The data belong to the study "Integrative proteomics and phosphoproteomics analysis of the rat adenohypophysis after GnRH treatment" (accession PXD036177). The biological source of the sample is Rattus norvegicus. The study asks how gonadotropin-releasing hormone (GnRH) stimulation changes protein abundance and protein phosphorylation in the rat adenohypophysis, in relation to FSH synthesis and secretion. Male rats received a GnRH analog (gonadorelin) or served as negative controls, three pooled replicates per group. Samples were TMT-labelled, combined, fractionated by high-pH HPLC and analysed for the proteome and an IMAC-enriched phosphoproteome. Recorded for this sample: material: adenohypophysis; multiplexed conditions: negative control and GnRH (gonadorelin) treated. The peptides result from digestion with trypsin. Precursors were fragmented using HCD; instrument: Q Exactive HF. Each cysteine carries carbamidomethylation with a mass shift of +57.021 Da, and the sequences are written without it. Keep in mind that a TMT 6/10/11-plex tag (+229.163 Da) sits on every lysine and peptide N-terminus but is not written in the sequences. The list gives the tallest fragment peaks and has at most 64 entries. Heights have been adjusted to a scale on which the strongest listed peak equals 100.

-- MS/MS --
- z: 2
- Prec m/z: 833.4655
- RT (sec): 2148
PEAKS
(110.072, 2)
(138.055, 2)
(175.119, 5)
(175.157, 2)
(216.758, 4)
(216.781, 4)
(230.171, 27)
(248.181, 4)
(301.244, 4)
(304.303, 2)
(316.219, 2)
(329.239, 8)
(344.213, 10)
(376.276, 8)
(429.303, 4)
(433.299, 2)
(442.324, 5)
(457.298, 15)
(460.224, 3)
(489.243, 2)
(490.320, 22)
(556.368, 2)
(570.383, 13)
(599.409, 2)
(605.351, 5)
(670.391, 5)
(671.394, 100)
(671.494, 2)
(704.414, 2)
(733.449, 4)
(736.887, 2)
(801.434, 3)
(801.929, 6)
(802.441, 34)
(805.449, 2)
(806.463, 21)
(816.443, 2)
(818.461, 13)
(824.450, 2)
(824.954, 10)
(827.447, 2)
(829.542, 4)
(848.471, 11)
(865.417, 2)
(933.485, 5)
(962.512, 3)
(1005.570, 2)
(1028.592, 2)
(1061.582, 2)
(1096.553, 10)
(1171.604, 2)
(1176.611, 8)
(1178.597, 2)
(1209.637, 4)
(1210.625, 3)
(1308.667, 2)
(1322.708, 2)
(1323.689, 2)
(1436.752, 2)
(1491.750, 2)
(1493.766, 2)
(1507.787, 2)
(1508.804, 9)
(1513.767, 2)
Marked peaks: intact tag 230.171; y2 490.320; b2 457.298; b3 570.383; y5 818.461; b5 848.471; y7 1096.553; parent-NH3(2+) 824.954; b1 344.213; y1 376.276; b8 1176.611; y6 933.485; y3 605.351; y8 1209.637; a2 429.303; b4 733.449; y5-NH3 801.434; b6 962.512; parent-H2O(2+) 824.450; b7 1061.582; a1 316.219; y9 1322.708; y4 704.414
Proposed peptides:
* NLIYDNVDNK	0.99
Molecular formula: C68[13C]8H122N16[15N]2O23; Calculated monoisotopic mass: 1664.9139 Da; Mass error: +1.5 ppm; Share of listed intensity explained: 41%; Bond coverage: 9 of 9; Order taken from the database: none